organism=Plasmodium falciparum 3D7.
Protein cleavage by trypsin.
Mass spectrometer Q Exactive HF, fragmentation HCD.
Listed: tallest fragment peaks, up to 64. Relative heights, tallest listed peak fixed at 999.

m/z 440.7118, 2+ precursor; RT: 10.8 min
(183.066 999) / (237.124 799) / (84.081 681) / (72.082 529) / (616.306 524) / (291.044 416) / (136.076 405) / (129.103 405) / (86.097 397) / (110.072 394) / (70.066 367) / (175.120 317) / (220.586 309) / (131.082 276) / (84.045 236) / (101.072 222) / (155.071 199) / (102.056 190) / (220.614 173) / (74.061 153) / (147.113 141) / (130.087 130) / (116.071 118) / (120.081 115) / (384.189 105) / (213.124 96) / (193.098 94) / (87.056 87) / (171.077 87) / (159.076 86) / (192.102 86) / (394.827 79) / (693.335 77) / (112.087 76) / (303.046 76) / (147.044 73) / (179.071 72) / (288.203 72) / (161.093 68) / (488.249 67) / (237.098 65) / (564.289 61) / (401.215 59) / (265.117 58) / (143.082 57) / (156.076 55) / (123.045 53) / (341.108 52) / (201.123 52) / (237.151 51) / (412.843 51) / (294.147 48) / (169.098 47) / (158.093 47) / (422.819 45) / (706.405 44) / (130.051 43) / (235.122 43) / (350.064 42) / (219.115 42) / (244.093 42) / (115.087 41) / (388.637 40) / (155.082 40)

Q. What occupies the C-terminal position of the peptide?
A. The residue is arginine (R).

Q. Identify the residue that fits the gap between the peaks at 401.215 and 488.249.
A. The peaks are 87.034 apart, matching serine (S) with residue mass 87.032.

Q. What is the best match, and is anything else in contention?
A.
* TYGASPER [probable]

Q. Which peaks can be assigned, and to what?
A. a2 237.124; y6 616.306; Y immonium 136.076; P immonium 70.066; y1 175.120; E-H2O immonium 84.045; E immonium 102.056; a1 74.061; y3-NH3 384.189; R-NH3 immonium 112.087; y4 488.249; y3 401.215; b2 265.117; a3 294.147; y1-NH3 158.093

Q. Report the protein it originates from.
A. Protein phosphatase PPM8, putative (PF3D7_1135100, Q8II13), residues 635 to 642.